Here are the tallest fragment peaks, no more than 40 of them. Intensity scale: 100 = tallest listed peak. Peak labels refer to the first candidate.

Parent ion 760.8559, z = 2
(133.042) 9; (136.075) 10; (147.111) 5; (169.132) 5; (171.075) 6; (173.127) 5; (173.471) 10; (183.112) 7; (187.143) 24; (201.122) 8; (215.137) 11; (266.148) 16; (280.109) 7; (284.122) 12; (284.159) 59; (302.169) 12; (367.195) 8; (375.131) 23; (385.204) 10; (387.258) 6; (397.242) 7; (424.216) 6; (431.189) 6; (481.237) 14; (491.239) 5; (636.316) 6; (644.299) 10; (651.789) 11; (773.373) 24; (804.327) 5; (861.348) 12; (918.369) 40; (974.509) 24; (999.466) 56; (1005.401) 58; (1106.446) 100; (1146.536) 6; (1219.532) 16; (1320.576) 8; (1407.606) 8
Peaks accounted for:
mz,ion
133.042,C(cam) immonium
136.075,Y immonium
147.111,y1+
173.127,a2+
183.112,b2-H2O+
187.143,int. TI-CO
201.122,b2+
215.137,int. TI
284.159,b3-H2O+
302.169,b3+
367.195,y3+
397.242,b4-H2O+
424.216,y4+
481.237,y5+
644.299,y6+
651.789,y13-H2O++
804.327,y7+
861.348,y8+
918.369,y9+
1005.401,y10+
1106.446,y11+
1219.532,y12+
1320.576,y13+
1407.606,y14+
Sequences that fit:
1. ISTITSGGC[Carbamidomethyl]YGGGYK | 99%
Mods: carbamidomethylation on C9
Elemental formula: C65H101N17O23S
Calculated mass: 1519.6977 Da
Share of listed intensity explained: 67%
Cleavages seen: 13 of 14
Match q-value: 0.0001
Order not fixed by the main ion series: G13-Y14
Further peaks fit a co-eluting peptide: VDC[Carbamidomethyl]FPEPNASQEK (2+), giving b3+ 375.131, y4+ 491.239, y7+ 773.373, y9+ 999.466, y10+ 1146.536

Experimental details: Organism of origin: Labeo rohita. The sample: material: intestine tissue; treatment: vehicle (PBS injection); time: 48 hours post infection. Digestion was done with trypsin. Instrument: Orbitrap Fusion (fragmentation by HCD).